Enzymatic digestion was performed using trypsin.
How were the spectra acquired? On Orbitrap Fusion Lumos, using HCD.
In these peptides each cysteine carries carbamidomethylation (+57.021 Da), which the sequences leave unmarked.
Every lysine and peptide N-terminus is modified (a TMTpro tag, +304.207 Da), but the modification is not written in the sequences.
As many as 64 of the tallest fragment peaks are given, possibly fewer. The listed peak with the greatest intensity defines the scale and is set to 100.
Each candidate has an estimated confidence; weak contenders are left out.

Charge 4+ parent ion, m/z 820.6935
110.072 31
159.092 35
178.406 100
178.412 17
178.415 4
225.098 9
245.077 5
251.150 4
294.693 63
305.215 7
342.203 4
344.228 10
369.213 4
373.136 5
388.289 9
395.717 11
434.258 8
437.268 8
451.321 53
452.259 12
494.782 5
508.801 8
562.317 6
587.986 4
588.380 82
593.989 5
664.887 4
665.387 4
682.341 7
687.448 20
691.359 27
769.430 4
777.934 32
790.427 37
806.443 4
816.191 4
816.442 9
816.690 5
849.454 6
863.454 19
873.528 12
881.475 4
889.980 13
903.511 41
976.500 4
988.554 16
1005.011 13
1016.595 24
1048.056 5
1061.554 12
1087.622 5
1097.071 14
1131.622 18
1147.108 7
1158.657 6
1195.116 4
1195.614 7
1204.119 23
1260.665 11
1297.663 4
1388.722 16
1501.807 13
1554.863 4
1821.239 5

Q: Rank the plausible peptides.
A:
- EQEVLIDEQLHSPEGLAVDWVHK	99%

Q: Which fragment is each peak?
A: immonium H (110.072) | immonium W (159.092) | internal HS (225.098) | internal DE (245.077) | internal LH (251.150) | y2++ (294.693) | whole tag (305.215) | internal EVL (342.203) | y3++ (344.228) | internal DEQ (373.136) | b1 (434.258) | y4++ (437.268) | y1 (451.321) | y5++ (494.782) | b2 (562.317) | y2 (588.380) | y9++ (664.887) | y9++ iso1 (665.387) | y3 (687.448) | b3 (691.359) | y11++ (777.934) | b4 (790.427) | precursor-H2O++++ (816.191) | precursor-NH3++++ (816.442) | precursor-NH3++++ iso1 (816.690) | b12++ (863.454) | y4 (873.528) | y13++ (889.980) | b5 (903.511) | b14++ (976.500) | y5 (988.554) | b15++ (1005.011) | b6 (1016.595) | b16++ (1061.554) | y6 (1087.622) | b17++ (1097.071) | b7 (1131.622) | y7 (1158.657) | b19-H2O++ (1195.116) | b19-NH3++ (1195.614) | b19++ (1204.119) | b8 (1260.665) | b9 (1388.722) | b10 (1501.807) | y11 (1554.863)